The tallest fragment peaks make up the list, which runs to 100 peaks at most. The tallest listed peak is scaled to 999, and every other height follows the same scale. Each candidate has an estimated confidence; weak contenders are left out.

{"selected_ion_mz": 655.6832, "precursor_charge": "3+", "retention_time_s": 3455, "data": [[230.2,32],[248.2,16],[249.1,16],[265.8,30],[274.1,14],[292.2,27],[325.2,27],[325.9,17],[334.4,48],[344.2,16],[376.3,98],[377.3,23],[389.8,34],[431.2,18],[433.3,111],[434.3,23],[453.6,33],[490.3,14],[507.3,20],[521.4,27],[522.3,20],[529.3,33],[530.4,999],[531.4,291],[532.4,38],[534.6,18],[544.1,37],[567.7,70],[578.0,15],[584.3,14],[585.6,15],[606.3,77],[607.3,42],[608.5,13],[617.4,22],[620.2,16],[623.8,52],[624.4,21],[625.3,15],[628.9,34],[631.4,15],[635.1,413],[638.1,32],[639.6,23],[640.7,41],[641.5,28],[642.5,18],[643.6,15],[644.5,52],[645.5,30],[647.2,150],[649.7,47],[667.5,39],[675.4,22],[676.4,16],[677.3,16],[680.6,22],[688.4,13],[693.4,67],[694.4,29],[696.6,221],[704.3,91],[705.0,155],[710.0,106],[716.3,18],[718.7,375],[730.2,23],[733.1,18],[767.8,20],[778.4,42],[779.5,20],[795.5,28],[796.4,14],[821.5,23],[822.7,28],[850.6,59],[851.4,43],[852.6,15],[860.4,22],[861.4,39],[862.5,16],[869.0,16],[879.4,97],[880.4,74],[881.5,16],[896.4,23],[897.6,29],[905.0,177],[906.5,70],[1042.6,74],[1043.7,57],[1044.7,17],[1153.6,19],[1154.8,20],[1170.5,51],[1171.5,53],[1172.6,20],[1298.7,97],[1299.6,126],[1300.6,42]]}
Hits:
  (tmt)-NYVSWYQQHPGK(tmt), very strong
Share of listed intensity explained: 44%
Cleavages seen: 10 of 11
Neutral mass: 1964.028 Da
Cleavage: one end was not made by the enzyme
Annotated peaks:
376.3,y1
433.3,y2
530.4,y3
667.5,y4
680.6,y9(2+)
507.3,b2
606.3,b3
693.4,b4
879.4,b5
1042.6,b6
1170.5,b7
1298.7,b8
718.7,b9(2+)
906.5,y6-NH3
675.4,b4-H2O
377.3,y1 13C
434.3,y2 13C
531.4,y3 13C
694.4,b4 13C
1043.7,b6 13C

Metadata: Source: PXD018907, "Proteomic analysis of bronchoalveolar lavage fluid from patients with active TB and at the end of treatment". The sample was sourced from Homo sapiens. Recorded for this sample: material: bronchoalveolar lavage fluid supernatant; mixed groups: active TB pretreatment and end of treatment in one TMT set; extract: albumin and IgG depleted, C18 StageTip fractionated peptides; fraction: fraction 8. Protease for the digest: trypsin. Instrument and fragmentation method: Orbitrap Fusion Lumos, CID. Fragment tolerance: 0.5 m/z.